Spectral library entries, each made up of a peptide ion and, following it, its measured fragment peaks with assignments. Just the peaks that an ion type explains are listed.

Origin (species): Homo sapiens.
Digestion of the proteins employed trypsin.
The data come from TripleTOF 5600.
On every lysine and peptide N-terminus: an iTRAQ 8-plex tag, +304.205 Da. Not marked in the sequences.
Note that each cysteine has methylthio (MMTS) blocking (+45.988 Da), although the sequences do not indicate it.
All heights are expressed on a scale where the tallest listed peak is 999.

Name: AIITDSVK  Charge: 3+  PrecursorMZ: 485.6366
887.508 = 141 b6-H2O
637.419 = 84 y3
602.418 = 299 b3
550.382 = 66 y2
489.332 = 518 b2
451.318 = 992 y1
376.250 = 999 b1
305.214 = 363 whole tag
Match confidence: 99%